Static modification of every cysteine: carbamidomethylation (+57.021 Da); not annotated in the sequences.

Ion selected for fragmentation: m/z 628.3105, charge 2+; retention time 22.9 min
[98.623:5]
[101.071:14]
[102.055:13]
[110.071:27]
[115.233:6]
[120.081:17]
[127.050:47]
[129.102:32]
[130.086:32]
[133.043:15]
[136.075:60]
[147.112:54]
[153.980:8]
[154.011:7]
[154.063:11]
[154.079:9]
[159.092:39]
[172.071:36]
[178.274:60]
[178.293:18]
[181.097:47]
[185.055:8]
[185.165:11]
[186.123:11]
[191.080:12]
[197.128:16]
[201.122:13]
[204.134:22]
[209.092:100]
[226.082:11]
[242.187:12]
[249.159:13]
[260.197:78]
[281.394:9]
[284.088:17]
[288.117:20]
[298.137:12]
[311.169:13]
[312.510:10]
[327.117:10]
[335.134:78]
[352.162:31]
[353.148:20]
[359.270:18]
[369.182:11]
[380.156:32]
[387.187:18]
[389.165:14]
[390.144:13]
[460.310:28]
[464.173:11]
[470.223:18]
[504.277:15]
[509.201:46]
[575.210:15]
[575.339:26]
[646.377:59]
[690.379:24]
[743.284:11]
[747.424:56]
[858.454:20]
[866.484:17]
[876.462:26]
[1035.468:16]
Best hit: [Gln->pyro-Glu]-QPGNETADTVLK, probability 0.99
Formula: C53H86N14O21
Error: -2.2 ppm
Matched intensity: 52%
Cleavages seen: 8 of 11
Order not shown by the fragments: Q1-P2, G3-N4, T9-V10
Fragment ions:
- y1+, 147.11
- y2+, 260.20
- y4+, 460.31
- y5+, 575.34
- y6+, 646.38
- y7+, 747.42
- y8+, 876.46
- b2+, 209.09
- b4+, 380.16
- b5+, 509.20
- y1-H2O+, 129.10
- y1-NH3+, 130.09
- y2-H2O+, 242.19
- y8-H2O+, 858.45
- b2-H2O+, 191.08
- a2+, 181.10
- a4+, 352.16
- internal-GN, 172.07
- internal-TV, 201.12
- internal-TAD, 288.12
- internal-ADTV, 387.19
- internal-TADT, 389.17
- Q immonium, 101.07
- E immonium, 102.06

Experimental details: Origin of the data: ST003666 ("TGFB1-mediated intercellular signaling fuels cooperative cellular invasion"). The sample was obtained from Homo sapiens. Proteins were digested with trypsin. Mass spectrometer Thermo Orbitrap Fusion Lumos Tribrid, fragmentation HCD.